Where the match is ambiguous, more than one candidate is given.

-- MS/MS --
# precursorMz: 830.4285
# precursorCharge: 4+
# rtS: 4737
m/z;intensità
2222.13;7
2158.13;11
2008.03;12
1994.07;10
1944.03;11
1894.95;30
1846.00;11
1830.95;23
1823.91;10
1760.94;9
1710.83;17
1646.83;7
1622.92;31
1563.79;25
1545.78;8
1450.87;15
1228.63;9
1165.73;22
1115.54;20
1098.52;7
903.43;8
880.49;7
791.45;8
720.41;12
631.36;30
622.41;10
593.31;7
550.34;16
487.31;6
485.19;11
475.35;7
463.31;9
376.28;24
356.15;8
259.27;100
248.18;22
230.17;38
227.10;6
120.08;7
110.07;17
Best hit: [TMT6plex]-VSAGEDDTSK[TMT6plex]DM[Oxidation]LALVDELASM[Oxidation]SSK[TMT6plex]
How sure: highly likely, 90%
Next best: n/a
Formula: C130[13C]12H239N30[15N]3O52S2
Calculated monoisotopic mass: 3317.6827 Da
Matched intensity: 44%
Cleavages seen: 11 of 24
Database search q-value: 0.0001
Organism: Bacillus subtilis
Peak labels: [(376.28, "y1"), (463.31, "y2"), (550.34, "y3"), (487.31, "b3"), (903.43, "b7"), (1563.79, "b11"), (1710.83, "b12"), (1823.91, "b13"), (1894.95, "b14"), (2008.03, "b15"), (2222.13, "b17"), (720.41, "y5-CH4SO"), (791.45, "y6-CH4SO"), (1545.78, "b11-H2O"), (1646.83, "b12-CH4SO"), (1830.95, "b14-CH4SO"), (1944.03, "b15-CH4SO"), (2158.13, "b17-CH4SO"), (230.17, "whole tag")]

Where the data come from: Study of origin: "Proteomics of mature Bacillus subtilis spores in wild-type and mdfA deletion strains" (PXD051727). Sample origin: Bacillus subtilis PY79. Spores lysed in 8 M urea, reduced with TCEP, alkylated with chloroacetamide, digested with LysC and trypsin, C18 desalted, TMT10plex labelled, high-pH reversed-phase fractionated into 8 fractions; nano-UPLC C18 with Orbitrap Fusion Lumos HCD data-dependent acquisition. The sample: strain: PY79; material: mature spores; extract: high pH reversed-phase peptide fraction; fraction: 4. For digestion, trypsin was used.